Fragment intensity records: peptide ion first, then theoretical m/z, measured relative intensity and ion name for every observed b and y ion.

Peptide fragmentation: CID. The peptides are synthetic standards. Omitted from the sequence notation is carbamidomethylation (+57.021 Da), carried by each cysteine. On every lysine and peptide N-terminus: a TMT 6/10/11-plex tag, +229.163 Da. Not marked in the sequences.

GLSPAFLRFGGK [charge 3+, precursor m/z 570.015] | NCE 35
* 287.192 -> 7 = b1
* 376.276 -> 7 = y1
* 397.248 -> 4 = y5++
* 400.276 -> 25 = b2
* 433.297 -> 18 = y2
* 453.790 -> 7 = y6++
* 487.308 -> 25 = b3
* 490.319 -> 68 = y3
* 527.324 -> 4 = y7++
* 536.329 -> 75 = b8++
* 609.863 -> 7 = b9++
* 611.369 -> 21 = y9++
* 637.387 -> 100 = y4
* 638.374 -> 32 = b10++
* 655.398 -> 86 = b5
* 666.885 -> 4 = b11++
* 711.427 -> 18 = y11++
* 802.466 -> 46 = b6
* 915.550 -> 11 = b7

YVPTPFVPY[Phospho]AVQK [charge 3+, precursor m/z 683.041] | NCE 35
* 376.276 -> 17 = y1
* 459.238 -> 1 = y5++
* 492.302 -> 3 = b2
* 504.334 -> 5 = y2
* 507.765 -> 100 = y6++
* 557.299 -> 14 = y7++
* 589.355 -> 2 = b3
* 603.403 -> 3 = y3
* 630.833 -> 3 = y8++
* 674.440 -> 11 = y4
* 690.402 -> 4 = b4
* 787.455 -> 1 = b5
* 827.944 -> 1 = y12++
* 917.469 -> 9 = y5
* 934.524 -> 7 = b6
* 1014.522 -> 16 = y6
* 1033.592 -> 40 = b7

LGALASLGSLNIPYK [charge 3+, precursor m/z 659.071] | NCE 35
* 318.700 -> 8 = y3++
* 343.254 -> 4 = b1
* 375.242 -> 1 = y4++
* 376.276 -> 14 = y1
* 471.313 -> 3 = b3
* 488.805 -> 3 = y6++
* 539.339 -> 5 = y2
* 560.832 -> 3 = y8++
* 584.397 -> 9 = b4
* 636.392 -> 100 = y3
* 742.466 -> 4 = b6
* 749.476 -> 4 = y4
* 752.950 -> 1 = y12++
* 855.550 -> 5 = b7
* 863.519 -> 8 = y5
* 912.572 -> 4 = b8
* 999.604 -> 3 = b9
* 1112.688 -> 3 = b10
* 1226.731 -> 3 = b11
* 1339.815 -> 3 = b12